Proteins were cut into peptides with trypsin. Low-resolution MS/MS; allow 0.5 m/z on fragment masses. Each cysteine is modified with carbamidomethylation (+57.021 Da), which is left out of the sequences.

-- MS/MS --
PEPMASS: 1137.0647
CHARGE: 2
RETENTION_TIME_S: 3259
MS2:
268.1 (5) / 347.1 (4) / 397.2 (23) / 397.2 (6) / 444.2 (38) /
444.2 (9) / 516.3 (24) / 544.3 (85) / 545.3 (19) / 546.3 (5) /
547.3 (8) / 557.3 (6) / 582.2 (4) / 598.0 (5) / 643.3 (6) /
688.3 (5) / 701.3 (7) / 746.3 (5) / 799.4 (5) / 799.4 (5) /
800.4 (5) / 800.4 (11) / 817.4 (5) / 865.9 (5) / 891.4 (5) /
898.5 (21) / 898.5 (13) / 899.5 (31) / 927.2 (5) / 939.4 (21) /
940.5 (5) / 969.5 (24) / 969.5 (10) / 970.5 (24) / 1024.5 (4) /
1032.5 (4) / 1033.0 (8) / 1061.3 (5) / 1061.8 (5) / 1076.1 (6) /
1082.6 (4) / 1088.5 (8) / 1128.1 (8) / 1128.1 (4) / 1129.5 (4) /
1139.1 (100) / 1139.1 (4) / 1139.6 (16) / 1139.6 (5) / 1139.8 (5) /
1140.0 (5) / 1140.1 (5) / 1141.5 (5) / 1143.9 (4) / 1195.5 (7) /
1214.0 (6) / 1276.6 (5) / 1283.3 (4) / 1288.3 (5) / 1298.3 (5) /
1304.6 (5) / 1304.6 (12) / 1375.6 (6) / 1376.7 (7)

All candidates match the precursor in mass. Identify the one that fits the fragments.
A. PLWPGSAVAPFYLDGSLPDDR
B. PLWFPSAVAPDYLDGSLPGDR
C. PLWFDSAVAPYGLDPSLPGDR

Choice B, PLWFPSAVAPDYLDGSLPGDR. Matches among the b and y ions: 4 for A, 18 for B and 14 for C.

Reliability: confident
What each peak is: 544.3 b4+ | 444.2 y4+ | 516.3 a4+ | 969.5 b9+ | 397.2 b3+ | 898.5 b8+ | 939.4 y18++ | 545.3 b4+ isotope | 1304.6 y12+ | 547.3 y10++ | 1088.5 y20++ | 1128.1 precursor-H2O++ | 701.3 y7+ | 1375.6 y13+ | 557.3 y5+ | 688.3 y13++ | 799.4 b7+ | 347.1 y3+